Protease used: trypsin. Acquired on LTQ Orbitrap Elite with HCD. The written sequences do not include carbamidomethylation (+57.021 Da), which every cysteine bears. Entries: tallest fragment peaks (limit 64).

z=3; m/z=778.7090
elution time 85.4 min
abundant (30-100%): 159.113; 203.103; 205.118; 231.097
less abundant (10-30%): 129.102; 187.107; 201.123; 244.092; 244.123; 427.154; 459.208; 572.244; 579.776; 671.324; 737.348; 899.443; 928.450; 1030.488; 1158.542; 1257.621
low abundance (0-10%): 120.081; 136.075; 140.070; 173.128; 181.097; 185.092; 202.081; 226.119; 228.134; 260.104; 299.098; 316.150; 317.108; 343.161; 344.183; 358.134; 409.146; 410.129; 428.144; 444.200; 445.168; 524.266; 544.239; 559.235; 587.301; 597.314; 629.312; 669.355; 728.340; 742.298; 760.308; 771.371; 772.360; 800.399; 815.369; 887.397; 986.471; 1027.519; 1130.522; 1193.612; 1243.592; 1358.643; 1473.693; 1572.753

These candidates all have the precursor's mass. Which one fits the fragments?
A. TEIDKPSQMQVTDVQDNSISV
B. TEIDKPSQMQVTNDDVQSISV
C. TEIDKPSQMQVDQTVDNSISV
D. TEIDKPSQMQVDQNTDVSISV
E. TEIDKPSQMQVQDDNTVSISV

Option A, TEIDKPSQMQVTDVQDNSISV.

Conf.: high
Explained peaks: 205.118 (y2), 231.097 (b2), 203.103 (a2), 1030.488 (b9), 1158.542 (b10), 899.443 (b8), 579.776 (b10^2), 1257.621 (b11), 187.107 (y2-H2O), 201.123 (int. VT), 737.348 (b13^2), 459.208 (b4), 671.324 (b12-NH3^2), 244.092 (int. QD), 629.312 (b11^2), 1473.693 (b13), 173.128 (int. VT-CO), 344.183 (b3), 316.150 (int. VTD), 343.161 (int. DVQ), 299.098 (int. DNS-H2O), 317.108 (int. DNS), 228.134 (int. QV), 1572.753 (b14), 445.168 (int. QDNS), 587.301 (b5), 358.134 (int. QDN), 1358.643 (b12), 202.081 (int. NS), 260.104 (int. QM), 185.092 (int. PS), 728.340 (b13-H2O^2)